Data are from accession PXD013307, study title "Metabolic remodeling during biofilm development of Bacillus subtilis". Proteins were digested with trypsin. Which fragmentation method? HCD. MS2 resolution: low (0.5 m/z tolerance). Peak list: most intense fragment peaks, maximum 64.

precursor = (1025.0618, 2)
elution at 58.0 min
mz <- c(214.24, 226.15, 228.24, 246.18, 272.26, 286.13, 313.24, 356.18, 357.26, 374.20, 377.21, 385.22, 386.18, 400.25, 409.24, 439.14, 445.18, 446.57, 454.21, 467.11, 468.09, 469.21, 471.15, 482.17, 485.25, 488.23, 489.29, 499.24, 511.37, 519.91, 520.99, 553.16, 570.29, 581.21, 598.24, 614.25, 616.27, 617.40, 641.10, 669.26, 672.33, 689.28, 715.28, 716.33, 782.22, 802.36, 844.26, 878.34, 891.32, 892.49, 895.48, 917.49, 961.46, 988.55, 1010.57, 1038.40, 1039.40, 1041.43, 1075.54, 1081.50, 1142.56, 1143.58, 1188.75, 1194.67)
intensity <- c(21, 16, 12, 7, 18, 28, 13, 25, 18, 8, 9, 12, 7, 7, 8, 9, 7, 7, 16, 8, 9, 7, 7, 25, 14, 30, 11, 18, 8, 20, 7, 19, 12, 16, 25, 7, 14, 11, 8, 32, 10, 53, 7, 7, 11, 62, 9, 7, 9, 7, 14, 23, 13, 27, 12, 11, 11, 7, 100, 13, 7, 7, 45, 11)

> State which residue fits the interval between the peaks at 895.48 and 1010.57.
The residue matching the gap of 115.09 is aspartate (D), residue mass 115.03.

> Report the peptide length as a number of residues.
Length: 18 residues.

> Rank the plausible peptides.
LNQIGDLTLADILPYHPR, probability 99%

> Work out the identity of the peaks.
y2 at 272.26, y3 at 409.24, y5 at 669.26, y7 at 895.48, y8 at 1010.57, y9 at 1081.50, y10 at 1194.67, b2 at 228.24, b3 at 356.18, b6 at 641.10, b10 at 1039.40, y7-NH3 at 878.34